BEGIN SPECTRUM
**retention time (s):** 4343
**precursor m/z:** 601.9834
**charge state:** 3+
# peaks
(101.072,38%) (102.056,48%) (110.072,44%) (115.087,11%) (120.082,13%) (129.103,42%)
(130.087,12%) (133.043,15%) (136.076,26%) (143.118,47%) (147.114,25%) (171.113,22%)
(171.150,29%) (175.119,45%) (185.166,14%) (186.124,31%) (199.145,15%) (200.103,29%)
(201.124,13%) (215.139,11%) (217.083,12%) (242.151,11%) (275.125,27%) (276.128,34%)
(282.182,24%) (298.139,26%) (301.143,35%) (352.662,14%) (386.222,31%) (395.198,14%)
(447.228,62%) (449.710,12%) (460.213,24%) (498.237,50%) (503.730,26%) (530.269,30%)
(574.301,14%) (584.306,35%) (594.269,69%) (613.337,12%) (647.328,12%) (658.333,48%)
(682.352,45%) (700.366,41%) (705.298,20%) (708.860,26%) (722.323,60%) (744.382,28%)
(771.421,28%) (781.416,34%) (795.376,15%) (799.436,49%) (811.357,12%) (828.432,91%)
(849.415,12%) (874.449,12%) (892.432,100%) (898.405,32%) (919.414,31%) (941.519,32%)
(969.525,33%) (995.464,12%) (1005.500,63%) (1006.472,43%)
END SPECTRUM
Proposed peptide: LK(cam)EGQSVIGLQM(ox)GTNR 55% or (cam)-LKEGQSVIGLQM(ox)GTNR 35% or another sequence or form 10%
The site of the modification is ambiguous.
From protein: Transgelin (TAGLN2, A0A8V1ALH2)
Protein positions: 261-276
Organism: Gallus gallus
Fragment ions, taking the likeliest candidate: 101.072 [imm(Q)], 102.056 [imm(E)], 175.119 [y1], 282.182 [b2-NH3], 352.662 [y6-H2O²⁺], 447.228 [y4], 530.269 [y5-CH4SO], 594.269 [y5], 613.337 [b5], 658.333 [y6-CH4SO], 682.352 [b6-H2O], 700.366 [b6], 705.298 [y6-NH3], 722.323 [y6], 744.382 [y14-H2O²⁺], 781.416 [b7-H2O], 799.436 [b7], 828.432 [y8-CH4SO], 892.432 [y8], 941.519 [y9-CH4SO], 969.525 [b9], 1005.500 [y9]

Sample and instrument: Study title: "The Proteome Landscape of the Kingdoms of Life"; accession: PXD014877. Proteolytic enzyme: trypsin. The measurements used Q Exactive as the mass spectrometer and HCD for fragmentation.